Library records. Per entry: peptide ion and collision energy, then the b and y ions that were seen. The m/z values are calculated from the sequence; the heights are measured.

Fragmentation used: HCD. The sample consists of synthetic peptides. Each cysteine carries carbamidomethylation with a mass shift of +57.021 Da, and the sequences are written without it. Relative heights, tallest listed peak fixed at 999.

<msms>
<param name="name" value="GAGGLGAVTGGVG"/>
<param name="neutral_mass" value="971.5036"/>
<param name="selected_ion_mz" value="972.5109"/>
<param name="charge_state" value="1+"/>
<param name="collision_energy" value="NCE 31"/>
<mass_to_charge>175.108 243.109 289.151 356.193 390.198 413.214 484.251 489.267 583.320 684.367 741.389 798.410 897.479</mass_to_charge>
<I>110 330 270 999 470 500 979 470 949 490 280 569 340</I>
<ann>"y2" "b4" "y4" "b5" "y5" "b6" "b7" "y6" "b8" "b9" "b10" "b11" "b12"</ann>
</msms>

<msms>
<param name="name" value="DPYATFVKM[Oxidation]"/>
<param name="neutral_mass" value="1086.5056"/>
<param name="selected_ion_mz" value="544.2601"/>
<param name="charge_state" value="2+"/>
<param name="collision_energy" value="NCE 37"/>
<mass_to_charge>166.053 213.087 294.148 321.170 376.150 393.217 447.187 486.747 540.285 548.235 641.333 712.370 875.433</mass_to_charge>
<I>500 669 999 10 340 320 170 30 200 50 240 280 130</I>
<ann>"y1" "b2" "y2" "y5²⁺" "b3" "y3" "b4" "y8²⁺" "y4" "b5" "y5" "y6" "y7"</ann>
</msms>

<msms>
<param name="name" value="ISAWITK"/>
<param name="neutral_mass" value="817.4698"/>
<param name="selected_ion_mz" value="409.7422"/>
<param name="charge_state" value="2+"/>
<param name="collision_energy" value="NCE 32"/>
<mass_to_charge>147.113 201.123 248.160 361.245 458.240 547.324 618.361 705.393</mass_to_charge>
<I>140 150 639 390 150 220 340 999</I>
<ann>"y1" "b2" "y2" "y3" "b4" "y4" "y5" "y6"</ann>
</msms>

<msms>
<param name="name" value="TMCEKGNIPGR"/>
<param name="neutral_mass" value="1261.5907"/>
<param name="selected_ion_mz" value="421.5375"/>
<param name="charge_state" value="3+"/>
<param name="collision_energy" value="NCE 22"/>
<mass_to_charge>165.100 233.095 329.193 371.222 411.168 435.743 442.277 467.710 515.759 581.279 613.342 741.437 821.328</mass_to_charge>
<I>40 100 260 20 20 40 10 20 999 140 30 10 70</I>
<ann>"y3²⁺" "b2" "y3" "y7²⁺" "b7²⁺" "y8²⁺" "y4" "b8²⁺" "y9²⁺" "y10²⁺" "y6" "y7" "b7"</ann>
</msms>

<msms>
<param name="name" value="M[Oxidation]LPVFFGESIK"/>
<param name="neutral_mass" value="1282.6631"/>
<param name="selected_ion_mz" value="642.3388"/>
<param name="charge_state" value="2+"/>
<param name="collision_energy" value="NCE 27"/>
<mass_to_charge>147.113 261.127 347.229 358.180 457.248 512.279 533.293 680.361 827.430 926.498 1023.551 1136.635</mass_to_charge>
<I>10 270 20 20 20 390 40 60 180 50 999 10</I>
<ann>"y1" "b2" "y3" "b3" "b4" "y9²⁺" "y5" "y6" "y7" "y8" "y9" "y10"</ann>
</msms>